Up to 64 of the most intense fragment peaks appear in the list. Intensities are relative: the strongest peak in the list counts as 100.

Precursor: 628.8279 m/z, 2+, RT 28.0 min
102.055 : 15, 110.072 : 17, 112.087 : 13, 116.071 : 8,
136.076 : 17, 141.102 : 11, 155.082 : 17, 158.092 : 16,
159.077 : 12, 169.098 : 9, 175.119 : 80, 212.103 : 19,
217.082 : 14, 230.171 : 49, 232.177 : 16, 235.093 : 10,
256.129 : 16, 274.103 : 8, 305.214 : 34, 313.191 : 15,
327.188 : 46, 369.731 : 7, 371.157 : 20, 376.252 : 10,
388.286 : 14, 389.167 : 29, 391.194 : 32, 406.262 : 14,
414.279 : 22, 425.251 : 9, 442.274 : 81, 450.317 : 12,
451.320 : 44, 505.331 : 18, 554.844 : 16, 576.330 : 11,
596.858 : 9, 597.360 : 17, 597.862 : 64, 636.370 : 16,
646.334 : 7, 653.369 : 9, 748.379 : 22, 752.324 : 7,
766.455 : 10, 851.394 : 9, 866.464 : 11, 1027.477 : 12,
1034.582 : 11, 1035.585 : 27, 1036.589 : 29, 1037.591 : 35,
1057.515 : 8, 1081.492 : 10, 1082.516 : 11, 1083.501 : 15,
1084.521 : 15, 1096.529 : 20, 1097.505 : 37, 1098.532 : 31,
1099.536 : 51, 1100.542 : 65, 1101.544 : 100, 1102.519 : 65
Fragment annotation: {"175.119": "y1", "391.194": "y3", "752.324": "y6", "851.394": "y7", "406.262": "b1", "505.331": "b2", "636.370": "b3", "866.464": "b5", "158.092": "y1-NH3", "102.055": "imm E", "112.087": "imm R-NH3", "305.214": "tag ion"}
Possible peptides:
1. [+304.2071]-TVMTESER (high, 90%)
Calculated monoisotopic mass: 1255.6403 Da
Intensity explained: 18%
Measured neutral mass: 1255.641 Da
Order taken from the database: T4-E5, S6-E7

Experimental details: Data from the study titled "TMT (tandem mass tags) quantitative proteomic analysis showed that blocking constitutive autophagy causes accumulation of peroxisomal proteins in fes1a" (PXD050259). Derived from Arabidopsis thaliana. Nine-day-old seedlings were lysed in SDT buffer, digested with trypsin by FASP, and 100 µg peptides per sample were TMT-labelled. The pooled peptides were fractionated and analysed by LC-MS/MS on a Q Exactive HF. Conditions of this sample: material: seedlings; medium: MS solid medium. The proteins were cleaved with trypsin. Setup: Q Exactive HF, HCD.